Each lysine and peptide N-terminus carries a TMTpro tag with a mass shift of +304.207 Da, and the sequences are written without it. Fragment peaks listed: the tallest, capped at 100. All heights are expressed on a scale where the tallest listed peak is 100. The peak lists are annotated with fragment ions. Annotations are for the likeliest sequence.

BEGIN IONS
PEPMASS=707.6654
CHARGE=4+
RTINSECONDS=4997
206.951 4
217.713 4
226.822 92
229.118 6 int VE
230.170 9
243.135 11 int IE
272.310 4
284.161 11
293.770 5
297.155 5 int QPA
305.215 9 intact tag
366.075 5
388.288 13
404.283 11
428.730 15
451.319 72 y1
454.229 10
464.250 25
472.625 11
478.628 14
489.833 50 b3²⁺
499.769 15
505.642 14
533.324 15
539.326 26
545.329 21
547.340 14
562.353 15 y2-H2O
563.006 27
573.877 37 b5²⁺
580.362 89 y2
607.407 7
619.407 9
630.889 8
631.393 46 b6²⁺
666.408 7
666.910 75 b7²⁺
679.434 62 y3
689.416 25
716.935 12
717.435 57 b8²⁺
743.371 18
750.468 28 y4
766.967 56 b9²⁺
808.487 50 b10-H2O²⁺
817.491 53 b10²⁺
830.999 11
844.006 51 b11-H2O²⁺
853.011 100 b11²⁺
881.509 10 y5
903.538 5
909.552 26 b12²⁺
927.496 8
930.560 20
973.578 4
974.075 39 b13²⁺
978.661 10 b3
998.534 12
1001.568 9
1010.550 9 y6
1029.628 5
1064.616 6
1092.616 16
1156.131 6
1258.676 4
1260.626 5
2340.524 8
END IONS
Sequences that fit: {"LKQPAN(+0.98)ATVTAIEMAVEK": "99%"}
Modifications: deamidation on N6
Calculated mass: 2826.6347 Da
Precursor mass error: -0.8 ppm
Explained intensity: 63%
Observed mass: 2826.632 Da

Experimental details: Protease for the digest: trypsin. Spectra were acquired on Orbitrap Fusion Lumos.